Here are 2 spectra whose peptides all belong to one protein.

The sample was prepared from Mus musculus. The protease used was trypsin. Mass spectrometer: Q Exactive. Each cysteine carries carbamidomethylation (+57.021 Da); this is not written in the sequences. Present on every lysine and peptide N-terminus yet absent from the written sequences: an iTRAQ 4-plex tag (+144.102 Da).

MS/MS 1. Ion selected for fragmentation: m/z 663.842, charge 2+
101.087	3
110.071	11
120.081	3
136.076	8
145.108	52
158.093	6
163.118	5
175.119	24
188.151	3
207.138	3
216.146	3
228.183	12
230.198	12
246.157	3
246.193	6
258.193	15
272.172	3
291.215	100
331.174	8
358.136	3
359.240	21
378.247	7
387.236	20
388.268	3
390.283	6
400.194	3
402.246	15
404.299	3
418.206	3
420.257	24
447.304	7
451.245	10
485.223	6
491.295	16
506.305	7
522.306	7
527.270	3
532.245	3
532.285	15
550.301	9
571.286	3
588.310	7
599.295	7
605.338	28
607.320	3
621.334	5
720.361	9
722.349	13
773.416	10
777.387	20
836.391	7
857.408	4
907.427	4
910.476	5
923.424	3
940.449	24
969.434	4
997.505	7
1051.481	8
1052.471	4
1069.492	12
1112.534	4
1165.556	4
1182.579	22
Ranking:
* LEYGDNAEK (prob. 0.99)
Annotation: 136.076 Imm-Y, 145.108 cleaved tag, 230.198 a1, 258.193 b1, 291.215 y1, 358.136 int GDNA, 359.240 a2, 387.236 b2, 402.246 y2-H2O, 420.257 y2, 491.295 y3, 522.306 a3, 532.285 b3-H2O, 550.301 b3, 588.310 y4-NH3, 605.338 y4, 607.320 b4, 720.361 y5, 722.349 b5, 777.387 y6, 836.391 b6, 907.427 b7, 923.424 y7-NH3, 940.449 y7, 1051.481 y8-H2O, 1052.471 y8-NH3, 1069.492 y8

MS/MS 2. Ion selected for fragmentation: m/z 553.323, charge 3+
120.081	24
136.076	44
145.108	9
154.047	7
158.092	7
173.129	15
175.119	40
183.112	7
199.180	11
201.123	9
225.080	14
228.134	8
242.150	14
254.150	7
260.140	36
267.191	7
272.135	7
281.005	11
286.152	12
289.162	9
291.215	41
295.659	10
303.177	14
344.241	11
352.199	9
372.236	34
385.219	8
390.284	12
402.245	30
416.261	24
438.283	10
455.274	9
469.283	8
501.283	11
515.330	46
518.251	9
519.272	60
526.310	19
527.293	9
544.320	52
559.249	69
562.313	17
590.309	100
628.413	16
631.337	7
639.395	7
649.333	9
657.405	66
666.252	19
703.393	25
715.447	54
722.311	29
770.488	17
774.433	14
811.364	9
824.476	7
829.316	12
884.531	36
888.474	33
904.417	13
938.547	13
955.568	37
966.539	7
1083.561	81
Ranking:
* AGVM[Oxidation]ALANLLQIQR (prob. 0.99)
Annotation: 145.108 cleaved tag, 158.092 y1-NH3, 175.119 y1, 228.134 int NL, 242.150 int LQ, 286.152 y2-NH3, 303.177 y2, 344.241 a3, 372.236 b3, 416.261 y3, 455.274 b4-CH4SO, 519.272 b4, 526.310 y4-H2O, 527.293 y4-NH3, 544.320 y4, 562.313 a5, 590.309 b5, 639.395 b6-CH4SO, 657.405 y5, 703.393 b6, 770.488 y6, 774.433 b7, 824.476 b8-CH4SO, 884.531 y7, 888.474 b8, 938.547 y8-NH3, 955.568 y8

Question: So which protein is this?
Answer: RNA transcription, translation and transport factor protein (RTRAF, Q9CQE8).

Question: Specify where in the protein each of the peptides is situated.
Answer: LEYGDNAEK (90-98), AGVMALANLLQIQR (132-145).

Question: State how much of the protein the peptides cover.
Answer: In residues: 23 of 244, or 9%.